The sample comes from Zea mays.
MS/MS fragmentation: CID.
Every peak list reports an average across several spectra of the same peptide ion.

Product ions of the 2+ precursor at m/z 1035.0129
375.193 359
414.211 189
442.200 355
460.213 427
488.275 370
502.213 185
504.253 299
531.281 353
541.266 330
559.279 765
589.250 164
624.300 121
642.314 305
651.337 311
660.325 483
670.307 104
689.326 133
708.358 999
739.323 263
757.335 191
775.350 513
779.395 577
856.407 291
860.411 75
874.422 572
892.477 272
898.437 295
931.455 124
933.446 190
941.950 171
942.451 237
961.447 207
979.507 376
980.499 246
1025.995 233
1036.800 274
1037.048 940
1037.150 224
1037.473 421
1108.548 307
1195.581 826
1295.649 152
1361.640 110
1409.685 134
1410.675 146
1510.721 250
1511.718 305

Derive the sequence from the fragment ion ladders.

Precursor record: m/z 1035.0129 | charge 2+ | neutral mass 2068.011 Da.

y ladder, starting at 19.018 for water plus a proton, read from the C-terminus:
y? 375.193: +356.175 = an unread stretch
y? 488.275: +113.082 = L/I
y? 651.337: +163.062 = Y
y? 708.358: +57.021 = G
y? 779.395: +71.037 = A
y? 892.477: +113.082 = L/I
y? 979.507: +87.030 = S
y? 1108.548: +129.041 = E
y? 1195.581: +87.033 = S
y? 1409.685: +214.104 = a gap (could be D + V, in either order)
y? 1510.721: +101.036 = T
Gap from the last y ion to MH+: 558.30 = an unread stretch

b series, N-terminal end first, starting from the mass of a proton (1.007):
b? 460.213: +459.206 = an unread stretch
b? 559.279: +99.066 = V
b? 660.325: +101.046 = T
b? 775.350: +115.025 = D
b? 874.422: +99.072 = V
b? 961.447: +87.025 = S
b? 1361.640: +400.193 = an unread stretch

So far the sequence reads {459.206}VTDVSESLAGYL{356.175}, with masses in place of the unread parts. L stands for leucine or isoleucine, which have the same mass.

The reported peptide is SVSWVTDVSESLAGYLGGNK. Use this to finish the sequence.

SVSW weighs 459.212, for the gap of 459.206.
GGNK weighs 356.181, for the gap of 356.175.
Peptide mass: 2068.011 Da (calculated).

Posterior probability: 0.99
Labelled peaks: {"375.193": "y4", "442.200": "b4-H2O", "460.213": "b4", "488.275": "y5", "531.281": "a5", "541.266": "b5-H2O", "559.279": "b5", "642.314": "b6-H2O", "651.337": "y6", "660.325": "b6", "708.358": "y7", "757.335": "b7-H2O", "775.350": "b7", "779.395": "y8", "856.407": "b8-H2O", "874.422": "b8", "892.477": "y9", "898.437": "y17²⁺", "933.446": "y18-NH3²⁺", "941.950": "y18²⁺", "942.451": "y18²⁺+i", "961.447": "b9", "979.507": "y10", "980.499": "y10+i", "1025.995": "prec-H2O²⁺", "1108.548": "y11", "1195.581": "y12", "1361.640": "b13", "1409.685": "y14", "1410.675": "y14+i", "1510.721": "y15", "1511.718": "y15+i"}